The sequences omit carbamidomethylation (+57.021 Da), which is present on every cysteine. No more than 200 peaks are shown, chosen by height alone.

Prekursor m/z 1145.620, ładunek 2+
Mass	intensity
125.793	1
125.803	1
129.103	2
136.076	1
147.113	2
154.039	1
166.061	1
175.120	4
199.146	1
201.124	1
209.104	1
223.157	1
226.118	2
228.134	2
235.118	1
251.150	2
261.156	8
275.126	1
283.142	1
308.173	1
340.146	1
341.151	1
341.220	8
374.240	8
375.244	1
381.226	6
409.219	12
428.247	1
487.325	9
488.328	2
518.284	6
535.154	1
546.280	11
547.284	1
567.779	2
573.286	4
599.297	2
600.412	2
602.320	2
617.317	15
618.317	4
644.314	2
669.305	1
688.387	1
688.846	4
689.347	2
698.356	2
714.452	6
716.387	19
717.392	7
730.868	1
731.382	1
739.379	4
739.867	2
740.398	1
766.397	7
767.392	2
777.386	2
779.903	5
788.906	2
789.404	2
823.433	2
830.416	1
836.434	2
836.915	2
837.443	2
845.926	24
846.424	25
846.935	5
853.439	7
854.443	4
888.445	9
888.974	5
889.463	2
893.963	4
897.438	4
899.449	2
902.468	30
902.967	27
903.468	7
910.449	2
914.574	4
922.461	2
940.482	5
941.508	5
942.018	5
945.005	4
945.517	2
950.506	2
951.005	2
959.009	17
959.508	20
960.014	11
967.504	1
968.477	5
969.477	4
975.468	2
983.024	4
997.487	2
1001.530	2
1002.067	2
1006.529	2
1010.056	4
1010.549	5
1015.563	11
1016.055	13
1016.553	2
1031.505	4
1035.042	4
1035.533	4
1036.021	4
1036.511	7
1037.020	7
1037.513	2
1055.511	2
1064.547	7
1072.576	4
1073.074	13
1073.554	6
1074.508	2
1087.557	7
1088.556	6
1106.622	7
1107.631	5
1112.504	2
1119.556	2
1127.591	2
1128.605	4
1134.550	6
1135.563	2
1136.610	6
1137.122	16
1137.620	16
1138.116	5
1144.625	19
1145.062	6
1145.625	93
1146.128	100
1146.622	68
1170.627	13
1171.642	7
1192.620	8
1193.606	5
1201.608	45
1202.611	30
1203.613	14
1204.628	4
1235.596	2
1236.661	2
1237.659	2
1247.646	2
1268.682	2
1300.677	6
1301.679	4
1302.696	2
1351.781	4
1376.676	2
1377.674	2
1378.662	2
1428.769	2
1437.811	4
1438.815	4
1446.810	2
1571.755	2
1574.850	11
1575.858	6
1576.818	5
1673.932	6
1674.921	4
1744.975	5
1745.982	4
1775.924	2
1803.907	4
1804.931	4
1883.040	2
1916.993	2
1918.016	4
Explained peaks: 129.103 (y1-H2O); 147.113 (y1); 201.124 (TV internal); 209.104 (HA internal); 223.157 (LH-CO internal); 228.134 (NL internal); 251.150 (LH internal); 261.156 (y2); 275.126 (HH internal); 308.173 (HAV internal); 341.220 (NLL internal); 374.240 (y3); 375.244 (y3 13C); 381.226 (a4); 409.219 (b4); 487.325 (y4); 488.328 (y4 13C); 518.284 (a5); 546.280 (b5); 547.284 (b5 13C); 567.779 (b11²⁺); 599.297 (b6-H2O); 600.412 (y5); 617.317 (b6); 618.317 (b6 13C); 688.387 (a7); 688.846 (b13²⁺); 689.347 (b13²⁺ 13C); 714.452 (y6); 716.387 (b7); 717.392 (b7 13C); 739.379 (b14²⁺); 779.903 (b15-H2O²⁺); 788.906 (b15²⁺); 789.404 (b15²⁺ 13C); 836.915 (b16-H2O²⁺); 845.926 (b16²⁺); 846.424 (b16²⁺ 13C); 853.439 (b8); 854.443 (b8 13C); 893.963 (b17-NH3²⁺); 902.468 (b17²⁺); 902.967 (b17²⁺ 13C); 903.468 (b17²⁺ 13C2); 914.574 (y8); 922.461 (b9-H2O); 940.482 (b9); 941.508 (y17²⁺); 942.018 (y17²⁺ 13C); 950.506 (b18-NH3²⁺); 951.005 (b18-NH3²⁺ 13C); 959.009 (b18²⁺); 959.508 (b18²⁺ 13C); 960.014 (b18²⁺ 13C2); 997.487 (b10); 1001.530 (y18-NH3²⁺); 1006.529 (b19-H2O²⁺); 1010.056 (y18²⁺); 1010.549 (y18²⁺ 13C); 1015.563 (b19²⁺); 1072.576 (b20²⁺); 1134.550 (b11); 1135.563 (b11 13C); 1136.610 (p-H2O²⁺); 1137.122 (p-NH3²⁺); 1137.620 (p-NH3²⁺ 13C); 1138.116 (p-NH3²⁺ 13C2); 1145.625 (p²⁺); 1146.128 (p²⁺ 13C); 1146.622 (p²⁺ 13C2); 1247.646 (b12); 1376.676 (b13); 1377.674 (b13 13C); 1437.811 (y13); 1438.815 (y13 13C); 1574.850 (y14); 1575.858 (y14 13C); 1576.818 (b15); 1673.932 (y15); 1744.975 (y16); 1745.982 (y16 13C); 1775.924 (a17); 1803.907 (b17); 1916.993 (b18)
First choice: SALHHAVHSGHLETVNLLLNK
Match confidence: confident, 99%
Molecular formula: C101H164N32O29
Theoretical neutral mass: 2289.2342 Da
Matched intensity: 65%
Protein: Serine/threonine-protein phosphatase 6 regulatory ankyrin repeat subunit C (ANKRD52, Q8NB46)
Protein's organism: Homo sapiens
Observed mass: 2289.225 Da

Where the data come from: The sample originates from Homo sapiens. The protease here was trypsin. Fragment ions were generated by HCD.